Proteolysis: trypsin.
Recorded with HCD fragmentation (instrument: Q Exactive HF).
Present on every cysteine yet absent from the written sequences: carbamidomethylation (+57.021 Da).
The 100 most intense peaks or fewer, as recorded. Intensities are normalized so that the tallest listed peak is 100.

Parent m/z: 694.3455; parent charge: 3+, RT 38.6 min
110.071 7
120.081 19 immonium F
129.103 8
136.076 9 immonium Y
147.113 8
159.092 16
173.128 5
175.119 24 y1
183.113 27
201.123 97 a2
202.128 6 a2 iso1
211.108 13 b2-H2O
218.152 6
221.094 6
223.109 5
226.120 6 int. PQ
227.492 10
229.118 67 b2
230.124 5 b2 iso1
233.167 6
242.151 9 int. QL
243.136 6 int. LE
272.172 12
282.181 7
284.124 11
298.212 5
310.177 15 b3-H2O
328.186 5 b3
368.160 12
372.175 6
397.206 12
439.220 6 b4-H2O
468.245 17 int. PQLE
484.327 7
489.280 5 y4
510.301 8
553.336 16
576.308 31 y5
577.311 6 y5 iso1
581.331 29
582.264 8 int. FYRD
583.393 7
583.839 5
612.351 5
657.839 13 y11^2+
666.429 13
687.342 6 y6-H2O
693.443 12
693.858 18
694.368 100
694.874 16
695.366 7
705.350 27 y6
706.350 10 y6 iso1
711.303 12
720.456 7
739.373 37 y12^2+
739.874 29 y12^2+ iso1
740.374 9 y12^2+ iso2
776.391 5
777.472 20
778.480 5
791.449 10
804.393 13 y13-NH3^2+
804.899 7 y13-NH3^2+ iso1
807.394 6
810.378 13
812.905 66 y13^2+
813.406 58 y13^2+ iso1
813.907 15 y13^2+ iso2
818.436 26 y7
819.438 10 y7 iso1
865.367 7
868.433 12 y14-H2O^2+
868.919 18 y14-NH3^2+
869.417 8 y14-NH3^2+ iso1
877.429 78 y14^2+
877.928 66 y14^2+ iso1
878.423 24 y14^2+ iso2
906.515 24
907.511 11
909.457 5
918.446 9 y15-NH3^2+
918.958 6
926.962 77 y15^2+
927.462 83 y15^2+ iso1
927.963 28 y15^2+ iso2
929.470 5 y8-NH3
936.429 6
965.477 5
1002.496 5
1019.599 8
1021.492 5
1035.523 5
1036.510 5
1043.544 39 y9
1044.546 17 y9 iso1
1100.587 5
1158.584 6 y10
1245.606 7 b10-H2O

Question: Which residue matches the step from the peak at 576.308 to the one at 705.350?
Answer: Observed 129.042, residue mass 129.043, matched to glutamate (E).

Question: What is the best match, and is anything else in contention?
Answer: EVVEFYRDPQLESNLSR - firm, 99%

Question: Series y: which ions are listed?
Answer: y1, y4, y5, y6, y7, y9, y10, y11, y12, y13, y14 and y15.

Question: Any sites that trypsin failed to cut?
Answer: 1 in total, after R7.